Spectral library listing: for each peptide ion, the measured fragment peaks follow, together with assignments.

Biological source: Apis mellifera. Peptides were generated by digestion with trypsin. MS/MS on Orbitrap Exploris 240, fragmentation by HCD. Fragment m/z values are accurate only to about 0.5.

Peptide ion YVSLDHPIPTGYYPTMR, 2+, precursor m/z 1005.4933
* 175.21[17.54] (y1)
* 183.26[8.04]
* 199.27[5.50]
* 201.25[7.23]
* 225.16[10.39]
* 228.18[13.78]
* 229.20[4.97]
* 235.24[38.53] (a2)
* 236.21[13.57]
* 253.13[17.30]
* 256.25[6.25]
* 263.20[22.07] (b2)
* 316.30[10.14]
* 327.32[9.53]
* 330.22[11.88]
* 331.27[5.21]
* 332.19[9.19] (b3-H2O)
* 348.20[9.38]
* 350.22[15.58] (b3)
* 351.18[5.89]
* 355.25[9.39]
* 366.25[7.73]
* 391.32[5.49]
* 419.21[5.68]
* 425.28[6.76]
* 426.27[5.39]
* 435.34[7.57] (a4)
* 445.31[5.51] (b4-H2O)
* 453.27[13.22]
* 454.33[5.73]
* 487.29[12.51] (y4-NH3)
* 488.33[6.09]
* 504.36[11.29] (y4)
* 505.29[4.77] (y4 13C)
* 524.32[4.61]
* 578.30[7.39] (b5)
* 582.36[6.54]
* 668.41[4.67]
* 670.39[7.36]
* 687.44[20.75] (a6)
* 688.45[10.50]
* 715.44[19.70] (b6)
* 716.44[13.62]
* 717.47[5.26]
* 812.42[5.45]
* 887.43[6.02] (y7)
* 897.62[5.55] (a8)
* 898.58[5.48]
* 925.54[5.47] (b8)
* 926.57[5.69]
* 988.54[5.51] (y8)
* 1069.55[5.03]
* 1085.57[42.14] (y9)
* 1086.64[52.39]
* 1087.58[24.05]
* 1198.69[7.59] (y10)
* 1199.75[10.71]
* 1295.79[60.69] (y11)
* 1296.76[100.00]
* 1297.76[51.56]
* 1298.80[13.46]
* 1432.77[5.83] (y12)
* 1433.86[11.59]
* 1434.79[5.77]
Estimated probability: 99%

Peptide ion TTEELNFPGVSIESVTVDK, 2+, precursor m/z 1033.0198
* 147.26[11.93] (y1)
* 155.14[11.81]
* 175.22[14.09] (a2)
* 185.17[42.11] (b2-H2O)
* 203.19[27.81] (b2)
* 226.24[15.43]
* 228.25[18.65]
* 231.22[22.84]
* 241.18[11.83]
* 243.22[11.68]
* 254.25[17.54]
* 259.20[35.42]
* 262.24[41.55] (y2)
* 270.19[11.09]
* 314.24[37.40] (b3-H2O)
* 315.26[12.45]
* 323.25[17.86]
* 326.24[10.99]
* 330.23[10.85]
* 332.23[20.35] (b3)
* 337.24[11.55]
* 339.20[16.21]
* 341.26[18.19]
* 342.19[15.83]
* 354.26[11.10]
* 357.26[10.88]
* 360.23[24.41]
* 361.26[18.87] (y3)
* 372.27[16.42]
* 399.23[20.28]
* 417.27[11.03]
* 426.22[11.56]
* 436.34[13.61]
* 443.25[20.90] (b4-H2O)
* 454.29[10.87]
* 461.22[34.45] (b4)
* 462.28[51.81] (y4)
* 463.31[14.64] (y4 13C)
* 498.28[17.02]
* 556.30[11.87] (b5-H2O)
* 574.35[11.18] (b5)
* 583.38[29.10]
* 584.37[12.48]
* 648.45[27.64] (y6)
* 649.40[14.33] (y6 13C)
* 652.42[17.59]
* 653.37[15.86]
* 670.47[18.09] (b6-H2O)
* 671.40[18.57] (b6-NH3)
* 751.47[17.30]
* 752.37[13.57]
* 777.44[20.62] (y7)
* 778.43[11.51] (y7 13C)
* 835.46[15.22] (b7)
* 836.47[12.44]
* 852.53[16.83]
* 853.49[12.28]
* 977.65[18.87] (y9)
* 978.57[19.17]
* 1230.78[57.67] (y12)
* 1231.76[100.00]
* 1232.79[46.41]
* 1378.83[16.70]
* 1492.89[11.24]
Estimated probability: 99%